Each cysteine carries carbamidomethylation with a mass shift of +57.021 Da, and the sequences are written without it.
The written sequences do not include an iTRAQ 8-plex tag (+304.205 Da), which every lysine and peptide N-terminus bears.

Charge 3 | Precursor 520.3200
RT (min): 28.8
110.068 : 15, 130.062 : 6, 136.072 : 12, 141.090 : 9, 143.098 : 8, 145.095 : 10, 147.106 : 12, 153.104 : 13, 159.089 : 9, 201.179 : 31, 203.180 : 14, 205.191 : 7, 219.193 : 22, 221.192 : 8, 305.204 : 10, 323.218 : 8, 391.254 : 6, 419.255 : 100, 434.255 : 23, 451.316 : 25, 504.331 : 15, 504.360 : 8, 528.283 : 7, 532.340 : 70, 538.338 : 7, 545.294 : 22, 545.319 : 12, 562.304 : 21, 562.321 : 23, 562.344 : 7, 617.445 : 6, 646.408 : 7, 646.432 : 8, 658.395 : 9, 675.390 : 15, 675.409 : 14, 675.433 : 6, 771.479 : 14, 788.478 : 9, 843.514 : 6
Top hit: EQLIIIPTATR
Match confidence: 99%
Other contenders: none close
Theoretical neutral mass: 1557.9397 Da; Error: -1.0 ppm; Intensity explained: 19%; Backbone bonds with an ion: 6 of 10; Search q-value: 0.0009; Neutral mass: 1557.938 Da; Stretches of unproven order: P7-R11
What each peak is:
545.294: y5
658.395: y6
771.479: y7
434.255: b1
562.321: b2
675.390: b3
788.478: b4
528.283: y5-NH3

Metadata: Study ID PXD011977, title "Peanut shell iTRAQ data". Sampled organism(s): Arachis hypogaea. Sample details: run type: fraction series; material: shell; extract: high-pH reversed-phase peptide fraction; itraq channels: mixed treatment conditions. Protease: trypsin. Acquired on TripleTOF 5600.